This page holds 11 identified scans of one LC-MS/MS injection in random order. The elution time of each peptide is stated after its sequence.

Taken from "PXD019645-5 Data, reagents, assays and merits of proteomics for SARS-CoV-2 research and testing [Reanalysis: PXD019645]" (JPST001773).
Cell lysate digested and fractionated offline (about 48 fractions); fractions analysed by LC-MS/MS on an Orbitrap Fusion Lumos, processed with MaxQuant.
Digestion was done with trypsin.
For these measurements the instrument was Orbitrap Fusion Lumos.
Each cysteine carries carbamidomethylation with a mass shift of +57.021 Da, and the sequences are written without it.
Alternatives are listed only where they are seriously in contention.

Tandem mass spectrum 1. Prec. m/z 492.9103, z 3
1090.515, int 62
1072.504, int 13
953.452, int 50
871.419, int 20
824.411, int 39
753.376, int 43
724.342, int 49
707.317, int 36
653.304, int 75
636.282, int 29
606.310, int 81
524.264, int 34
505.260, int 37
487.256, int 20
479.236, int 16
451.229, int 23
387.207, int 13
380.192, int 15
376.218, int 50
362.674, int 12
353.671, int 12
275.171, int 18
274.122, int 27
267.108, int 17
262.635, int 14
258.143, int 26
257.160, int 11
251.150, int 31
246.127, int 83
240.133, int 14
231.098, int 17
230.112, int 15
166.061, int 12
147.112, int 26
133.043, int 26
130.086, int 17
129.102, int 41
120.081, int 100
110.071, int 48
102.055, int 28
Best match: CLIHEAFTETQK
Est. probability: 99%
Lower-ranked matches: none found
Fragment annotation: Imm-E 102.055, Imm-H 110.071, Imm-F 120.081, y1-H2O 129.102, y1-NH3 130.086, a1 133.043, y1 147.112, internal TQ 230.112, internal TE 231.098, a2 246.127, internal IH 251.150, y2-H2O 257.160, y2-NH3 258.143, b4++ 262.635, internal HE 267.108, b2 274.122, y2 275.171, b6-H2O++ 353.671, b6++ 362.674, y3 376.218, internal IHE 380.192, b3 387.207, internal IHEA 451.229, y4-H2O 487.256, y4 505.260, b4 524.264, y5 606.310, b5 653.304, b6 724.342, y6 753.376, y7 824.411, b7 871.419, y8 953.452, y9-H2O 1072.504, y9 1090.515
RT (min): 7.2

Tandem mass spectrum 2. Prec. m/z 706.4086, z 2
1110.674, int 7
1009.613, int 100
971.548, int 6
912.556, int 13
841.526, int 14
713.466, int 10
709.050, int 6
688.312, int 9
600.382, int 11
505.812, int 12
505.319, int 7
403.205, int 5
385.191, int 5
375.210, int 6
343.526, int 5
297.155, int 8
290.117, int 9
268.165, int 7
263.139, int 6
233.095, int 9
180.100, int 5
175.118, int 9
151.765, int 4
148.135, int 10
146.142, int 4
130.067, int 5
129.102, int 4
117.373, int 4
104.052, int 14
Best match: LGMTPAQIQALLR
Est. probability: 99%
Lower-ranked matches: none found
Fragment annotation: Imm-M 104.052, y1 175.118, internal MT 233.095, internal GMT 290.117, internal PAQ 297.155, b4-H2O 385.191, b4 403.205, y9++ 505.319, y5 600.382, y6 713.466, y7 841.526, y8 912.556, y9 1009.613, y10 1110.674
RT (min): 14.4

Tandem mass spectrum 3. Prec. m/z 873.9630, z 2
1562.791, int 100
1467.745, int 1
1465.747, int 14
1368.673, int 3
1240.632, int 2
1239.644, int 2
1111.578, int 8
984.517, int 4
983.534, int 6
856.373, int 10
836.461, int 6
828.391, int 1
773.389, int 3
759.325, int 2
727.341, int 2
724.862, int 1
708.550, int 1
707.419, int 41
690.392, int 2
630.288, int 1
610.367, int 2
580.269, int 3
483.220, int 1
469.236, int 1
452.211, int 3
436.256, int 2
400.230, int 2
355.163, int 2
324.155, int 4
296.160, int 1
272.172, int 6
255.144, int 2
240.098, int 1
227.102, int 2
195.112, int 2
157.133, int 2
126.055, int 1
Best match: ALPPEQQFEPPLQPR
Est. probability: 99%
Lower-ranked matches: none found
Fragment annotation: a2 157.133, internal PP 195.112, internal PE 227.102, y2-NH3 255.144, y2 272.172, internal PPE 324.155, internal PEQ 355.163, y3 400.230, internal PPLQ 436.256, internal PPEQ 452.211, internal PEQQ 483.220, internal PPEQQ 580.269, y5 610.367, internal PEQQF 630.288, y6-NH3 690.392, y6 707.419, y12-NH3++ 724.862, internal PPEQQF 727.341, internal PEQQFE 759.325, y13-NH3++ 773.389, y7 836.461, y8 983.534, y9 1111.578, y10 1239.644, y12 1465.747, y13 1562.791
RT (min): 11.1

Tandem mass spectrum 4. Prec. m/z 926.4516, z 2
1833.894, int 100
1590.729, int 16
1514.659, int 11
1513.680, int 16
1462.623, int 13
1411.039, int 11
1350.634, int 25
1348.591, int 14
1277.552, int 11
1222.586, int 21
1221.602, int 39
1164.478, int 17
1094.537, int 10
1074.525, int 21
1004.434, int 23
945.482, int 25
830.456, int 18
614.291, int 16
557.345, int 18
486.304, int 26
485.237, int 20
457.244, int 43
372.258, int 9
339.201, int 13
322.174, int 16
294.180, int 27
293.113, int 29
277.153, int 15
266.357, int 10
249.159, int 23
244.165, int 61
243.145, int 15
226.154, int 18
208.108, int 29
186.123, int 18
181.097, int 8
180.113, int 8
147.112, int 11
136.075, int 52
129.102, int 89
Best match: QPLYEFEDCLAGGKPK
Est. probability: 99%
Lower-ranked matches: none found
Fragment annotation: y1-H2O 129.102, Imm-Y 136.075, y1 147.112, internal GK 186.123, b2-H2O 208.108, y2-H2O 226.154, internal GGK 243.145, y2 244.165, internal LY-CO 249.159, internal LY 277.153, internal YE 293.113, b3-NH3 322.174, b3 339.201, y3 372.258, b4-NH3 485.237, y5 486.304, y6 557.345, b5-NH3 614.291, y8 830.456, y9 945.482, b8-H2O 1004.434, y10 1074.525, b9-H2O 1164.478, y11 1221.602, b10-H2O 1277.552, b11-H2O 1348.591, y12 1350.634, b13-H2O 1462.623, y13 1513.680, b14-H2O 1590.729
RT (min): 10.0

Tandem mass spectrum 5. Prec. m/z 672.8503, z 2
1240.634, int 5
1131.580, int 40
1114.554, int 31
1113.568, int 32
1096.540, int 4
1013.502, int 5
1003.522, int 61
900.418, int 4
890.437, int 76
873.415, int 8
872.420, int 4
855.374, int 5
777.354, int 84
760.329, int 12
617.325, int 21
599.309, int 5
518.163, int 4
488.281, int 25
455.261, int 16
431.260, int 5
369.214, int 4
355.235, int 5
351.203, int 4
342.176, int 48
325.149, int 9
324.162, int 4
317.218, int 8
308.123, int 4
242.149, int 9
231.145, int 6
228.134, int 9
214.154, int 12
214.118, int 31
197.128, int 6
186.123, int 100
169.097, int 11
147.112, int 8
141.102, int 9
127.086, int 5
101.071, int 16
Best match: NVQLICEGNGLK
Est. probability: 99%
Lower-ranked matches: none found
Fragment annotation: Imm-Q 101.071, y1 147.112, a2 186.123, b2 214.118, internal QL-CO 214.154, internal VQ 228.134, internal QL 242.149, y3 317.218, b3-H2O 324.162, b3-NH3 325.149, b3 342.176, internal QLI 355.235, y4 431.260, b4 455.261, y5 488.281, y6-H2O 599.309, y6 617.325, y7-NH3 760.329, y7 777.354, y8-H2O 872.420, y8-NH3 873.415, y8 890.437, y9 1003.522, y10-H2O 1113.568, y10-NH3 1114.554, y10 1131.580
RT (min): 8.7

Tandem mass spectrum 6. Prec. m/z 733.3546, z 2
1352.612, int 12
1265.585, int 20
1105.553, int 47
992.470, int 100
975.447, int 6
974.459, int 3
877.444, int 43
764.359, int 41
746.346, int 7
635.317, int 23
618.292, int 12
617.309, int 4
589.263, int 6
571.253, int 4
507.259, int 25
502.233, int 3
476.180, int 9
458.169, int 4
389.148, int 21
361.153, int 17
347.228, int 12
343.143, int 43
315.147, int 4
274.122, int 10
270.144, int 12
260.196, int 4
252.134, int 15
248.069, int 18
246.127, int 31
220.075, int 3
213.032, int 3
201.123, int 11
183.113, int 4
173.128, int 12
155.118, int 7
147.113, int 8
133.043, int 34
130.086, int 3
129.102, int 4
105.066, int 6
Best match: LSCLDLEQCSLK
Est. probability: 99%
Lower-ranked matches: none found
Fragment annotation: y1-H2O 129.102, y1-NH3 130.086, Imm-C(cam) 133.043, y1 147.113, a2 173.128, b2-H2O 183.113, b2 201.123, internal SC-CO 220.075, internal CL-CO 246.127, internal SC 248.069, y2 260.196, internal CL 274.122, b3-H2O 343.143, y3 347.228, b3 361.153, internal CLD 389.148, internal SCLD 476.180, internal CLDL 502.233, y4 507.259, b5-H2O 571.253, b5 589.263, y5-H2O 617.309, y5-NH3 618.292, y5 635.317, y6-H2O 746.346, y6 764.359, y7 877.444, y8-H2O 974.459, y8-NH3 975.447, y8 992.470, y9 1105.553, y10 1265.585, y11 1352.612
RT (min): 10.2

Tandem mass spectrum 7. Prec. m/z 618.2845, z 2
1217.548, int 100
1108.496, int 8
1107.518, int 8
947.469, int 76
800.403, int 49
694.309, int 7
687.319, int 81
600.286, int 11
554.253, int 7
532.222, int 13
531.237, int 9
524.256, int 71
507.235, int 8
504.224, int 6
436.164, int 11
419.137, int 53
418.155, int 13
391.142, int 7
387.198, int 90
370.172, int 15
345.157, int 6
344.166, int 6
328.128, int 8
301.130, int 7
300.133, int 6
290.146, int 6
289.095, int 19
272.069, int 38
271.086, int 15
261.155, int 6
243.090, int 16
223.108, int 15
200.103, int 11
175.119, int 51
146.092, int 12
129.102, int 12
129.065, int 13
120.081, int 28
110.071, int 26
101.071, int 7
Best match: QCFLYHPDR
Est. probability: 99%
Lower-ranked matches: none found
Fragment annotation: a1 101.071, Imm-H 110.071, Imm-F 120.081, y1 175.119, b2-H2O 271.086, b2-NH3 272.069, b2 289.095, y2 290.146, internal YH 301.130, y5++ 344.166, y3-NH3 370.172, y3 387.198, b3-H2O 418.155, b3-NH3 419.137, b3 436.164, y4-NH3 507.235, y4 524.256, b4-NH3 532.222, y8++ 554.253, y5 687.319, y6 800.403, y7 947.469
RT (min): 6.1

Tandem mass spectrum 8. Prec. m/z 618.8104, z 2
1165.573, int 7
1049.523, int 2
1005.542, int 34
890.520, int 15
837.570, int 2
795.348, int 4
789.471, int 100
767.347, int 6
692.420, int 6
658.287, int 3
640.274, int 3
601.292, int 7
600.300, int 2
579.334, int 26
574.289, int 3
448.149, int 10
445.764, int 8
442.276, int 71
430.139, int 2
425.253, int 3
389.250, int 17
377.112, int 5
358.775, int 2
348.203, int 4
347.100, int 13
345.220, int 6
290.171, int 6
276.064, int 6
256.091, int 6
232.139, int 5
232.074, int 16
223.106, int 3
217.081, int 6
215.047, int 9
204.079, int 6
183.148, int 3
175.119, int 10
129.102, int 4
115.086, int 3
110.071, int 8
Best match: ACDTPLHPLGR
Est. probability: 99%
Lower-ranked matches: none found
Fragment annotation: Imm-H 110.071, y1 175.119, a2 204.079, internal DT 217.081, b2 232.074, y2 232.139, internal CD 276.064, y5++ 290.171, y3 345.220, b3 347.100, internal PLH 348.203, internal CDT 377.112, y4-NH3 425.253, b4-H2O 430.139, y4 442.276, y8++ 445.764, b4 448.149, y10-H2O++ 574.289, y5 579.334, b6-H2O 640.274, b6 658.287, y6 692.420, a7 767.347, y7 789.471, b7 795.348, y8 890.520, y9 1005.542, y10 1165.573
RT (min): 6.2

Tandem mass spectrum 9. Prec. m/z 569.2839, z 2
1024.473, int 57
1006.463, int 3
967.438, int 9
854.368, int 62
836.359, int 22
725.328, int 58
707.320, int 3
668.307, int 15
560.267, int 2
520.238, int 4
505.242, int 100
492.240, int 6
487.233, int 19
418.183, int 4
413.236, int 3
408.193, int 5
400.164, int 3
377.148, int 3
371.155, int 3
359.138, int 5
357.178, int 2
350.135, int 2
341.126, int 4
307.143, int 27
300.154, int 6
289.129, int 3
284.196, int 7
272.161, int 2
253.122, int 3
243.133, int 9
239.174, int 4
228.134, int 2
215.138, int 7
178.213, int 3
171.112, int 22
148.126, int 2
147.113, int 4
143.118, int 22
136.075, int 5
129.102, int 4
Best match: IGIEGYPTCK
Est. probability: 99%
Lower-ranked matches: none found
Fragment annotation: y1-H2O 129.102, Imm-Y 136.075, a2 143.118, y1 147.113, b2 171.112, internal IE-CO 215.138, internal IE 243.133, b3 284.196, internal GIE 300.154, y2 307.143, internal PTC-H2O 341.126, internal EGY 350.135, internal GIEG 357.178, internal PTC 359.138, y3 408.193, b4 413.236, y4-H2O 487.233, y4 505.242, y5 668.307, y6-H2O 707.320, y6 725.328, y7-H2O 836.359, y7 854.368, y9-H2O 1006.463, y9 1024.473
RT (min): 7.9

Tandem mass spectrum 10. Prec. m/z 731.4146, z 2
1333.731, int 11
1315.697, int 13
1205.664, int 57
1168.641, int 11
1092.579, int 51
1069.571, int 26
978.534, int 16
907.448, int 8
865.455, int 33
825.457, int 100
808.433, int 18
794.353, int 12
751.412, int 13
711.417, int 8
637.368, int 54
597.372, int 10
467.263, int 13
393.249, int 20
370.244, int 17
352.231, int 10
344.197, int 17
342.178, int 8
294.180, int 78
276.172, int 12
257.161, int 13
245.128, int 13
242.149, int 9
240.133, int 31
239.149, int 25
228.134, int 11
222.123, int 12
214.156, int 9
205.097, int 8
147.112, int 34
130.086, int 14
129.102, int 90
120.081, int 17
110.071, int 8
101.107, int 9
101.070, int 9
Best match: KQININNPFVFK
Est. probability: 99%
Lower-ranked matches: none found
Fragment annotation: Imm-Q 101.070, a1 101.107, Imm-F 120.081, y1-H2O 129.102, y1-NH3 130.086, y1 147.112, internal QI-CO 214.156, internal IN 228.134, b2-H2O 239.149, b2-NH3 240.133, internal QI 242.149, internal PF 245.128, b2 257.161, y2-H2O 276.172, y2 294.180, internal NIN 342.178, internal PFV 344.197, b3-H2O 352.231, b3 370.244, y3 393.249, b4-NH3 467.263, b5 597.372, y5 637.368, b6 711.417, y6 751.412, b7-NH3 808.433, b7 825.457, y7 865.455, y8 978.534, b9 1069.571, y9 1092.579, b10 1168.641, y10 1205.664, b11 1315.697, y11 1333.731
RT (min): 10.2

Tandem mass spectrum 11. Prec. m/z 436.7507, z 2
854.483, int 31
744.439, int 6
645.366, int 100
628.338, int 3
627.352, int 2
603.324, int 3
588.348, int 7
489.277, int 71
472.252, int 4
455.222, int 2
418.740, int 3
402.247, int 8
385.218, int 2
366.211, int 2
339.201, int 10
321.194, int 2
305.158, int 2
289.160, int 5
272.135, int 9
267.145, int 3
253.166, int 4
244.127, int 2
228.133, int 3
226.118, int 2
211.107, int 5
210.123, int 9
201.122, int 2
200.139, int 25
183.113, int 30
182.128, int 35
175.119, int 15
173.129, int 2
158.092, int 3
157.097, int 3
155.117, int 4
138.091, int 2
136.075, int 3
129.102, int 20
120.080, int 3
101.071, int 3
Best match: QVGVSLNR
Est. probability: 99%
Lower-ranked matches: none found
Fragment annotation: a1 101.071, internal VG-CO 129.102, internal VG 157.097, y1-NH3 158.092, internal SL-CO 173.129, y1 175.119, internal SL-H2O 183.113, a2 200.139, internal SL 201.122, b2-H2O 210.123, b2-NH3 211.107, internal GVS-H2O 226.118, b2 228.133, internal GVS 244.127, b3-H2O 267.145, y2-NH3 272.135, y2 289.160, b4-H2O 366.211, y3-NH3 385.218, y3 402.247, y4-NH3 472.252, y4 489.277, y5 588.348, y6-H2O 627.352, y6-NH3 628.338, y6 645.366, y7 744.439
RT (min): 5.8